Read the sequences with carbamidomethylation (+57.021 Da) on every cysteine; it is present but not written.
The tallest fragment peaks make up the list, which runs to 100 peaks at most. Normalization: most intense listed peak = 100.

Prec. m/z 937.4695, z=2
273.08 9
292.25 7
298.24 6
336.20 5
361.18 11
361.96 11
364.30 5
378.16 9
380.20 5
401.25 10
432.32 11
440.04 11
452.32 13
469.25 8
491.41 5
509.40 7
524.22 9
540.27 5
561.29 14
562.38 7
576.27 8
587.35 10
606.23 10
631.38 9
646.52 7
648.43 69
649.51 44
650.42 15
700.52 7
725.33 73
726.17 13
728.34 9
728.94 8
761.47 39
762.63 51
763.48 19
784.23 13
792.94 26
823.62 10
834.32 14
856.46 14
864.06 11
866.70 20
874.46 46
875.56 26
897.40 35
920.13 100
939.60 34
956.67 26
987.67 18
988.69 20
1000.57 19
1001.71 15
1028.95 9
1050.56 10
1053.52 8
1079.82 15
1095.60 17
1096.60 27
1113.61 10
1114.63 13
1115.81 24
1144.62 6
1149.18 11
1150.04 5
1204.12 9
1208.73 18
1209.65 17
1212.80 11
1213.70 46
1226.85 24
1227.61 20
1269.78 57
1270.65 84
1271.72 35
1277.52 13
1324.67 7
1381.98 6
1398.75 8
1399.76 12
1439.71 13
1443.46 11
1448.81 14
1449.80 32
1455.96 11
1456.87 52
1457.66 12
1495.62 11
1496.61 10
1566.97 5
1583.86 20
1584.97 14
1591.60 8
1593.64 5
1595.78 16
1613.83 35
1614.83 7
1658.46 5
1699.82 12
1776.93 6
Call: (ac)-TM(ox)QGEGPQLLLSEAVSR
How sure: moderate
Neutral mass: 1872.924 Da
What each peak is: 273.08 [b2-H2O] | 361.18 [y3] | 401.25 [b3-H2O] | 432.32 [y4] | 561.29 [y5] | 562.38 [y5 iso1] | 587.35 [b5-H2O] | 631.38 [y6-NH3] | 648.43 [y6] | 761.47 [y7] | 874.46 [y8] | 875.56 [y8 iso1] | 987.67 [y9] | 1000.57 [b9] | 1001.71 [b9 iso1] | 1095.60 [b10-H2O] | 1096.60 [b10-NH3] | 1113.61 [b10] | 1115.81 [y10] | 1208.73 [b11-H2O] | 1212.80 [y11] | 1269.78 [y12] | 1398.75 [y13] | 1455.96 [y14] | 1566.97 [y15-NH3] | 1583.86 [y15] | 1584.97 [y15 iso1] | 1595.78 [b15-NH3] | 1699.82 [b16]

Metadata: Species of origin: Homo sapiens. Cleaved with trypsin. MS2 resolution: low (0.5 m/z tolerance).